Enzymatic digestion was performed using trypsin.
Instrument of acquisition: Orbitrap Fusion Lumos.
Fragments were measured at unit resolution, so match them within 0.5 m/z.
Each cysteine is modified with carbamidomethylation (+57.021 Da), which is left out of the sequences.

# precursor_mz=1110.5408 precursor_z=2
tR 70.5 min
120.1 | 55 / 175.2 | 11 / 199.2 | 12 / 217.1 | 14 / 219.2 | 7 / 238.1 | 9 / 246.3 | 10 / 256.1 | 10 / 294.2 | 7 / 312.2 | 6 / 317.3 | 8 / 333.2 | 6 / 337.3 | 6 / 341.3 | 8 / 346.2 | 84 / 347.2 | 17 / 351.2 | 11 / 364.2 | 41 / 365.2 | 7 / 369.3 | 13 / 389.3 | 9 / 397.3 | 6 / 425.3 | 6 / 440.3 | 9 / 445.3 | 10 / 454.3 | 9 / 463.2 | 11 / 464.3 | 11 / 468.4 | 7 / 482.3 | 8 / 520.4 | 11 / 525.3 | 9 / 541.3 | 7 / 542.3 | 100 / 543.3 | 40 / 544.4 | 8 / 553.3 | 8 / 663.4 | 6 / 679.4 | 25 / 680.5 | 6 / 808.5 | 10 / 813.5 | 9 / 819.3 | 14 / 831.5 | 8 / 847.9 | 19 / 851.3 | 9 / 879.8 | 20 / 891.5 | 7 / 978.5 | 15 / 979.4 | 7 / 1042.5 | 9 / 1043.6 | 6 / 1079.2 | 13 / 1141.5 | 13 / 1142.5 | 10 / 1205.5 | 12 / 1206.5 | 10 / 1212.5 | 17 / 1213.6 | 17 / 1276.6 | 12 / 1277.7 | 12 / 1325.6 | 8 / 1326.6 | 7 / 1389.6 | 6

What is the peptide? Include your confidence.
DTFVGPTLIAYSM(ox)EHPGAAAR
Reliability: high
Alternatives: none close

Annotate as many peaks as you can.
120.1: imm F
175.2: y1
199.2: b2-H2O
217.1: b2
246.3: y2
317.3: y3
346.2: b3-H2O
364.2: b3
365.2: b3 M+1
445.3: y5
463.2: b4
520.4: b5
525.3: y6-NH3
542.3: y6
543.3: y6 M+1
679.4: y7
680.5: y7 M+1
808.5: y8
813.5: b8-H2O
831.5: b8
851.3: y16 2+
1042.5: y10
1043.6: y10 M+1
1205.5: y11
1206.5: y11 M+1
1276.6: y12
1277.7: y12 M+1
1389.6: y13

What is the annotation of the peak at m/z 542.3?
The ion at m/z 542.3 is y6, corresponding to the last 6 residues (PGAAAR), charge 1+.

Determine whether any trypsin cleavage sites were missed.
No missed sites.

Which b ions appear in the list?
b2, b3, b4, b5 and b8.

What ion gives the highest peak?
m/z 542.3 is labelled y6, which refers to the last 6 residues (PGAAAR), charge 1+.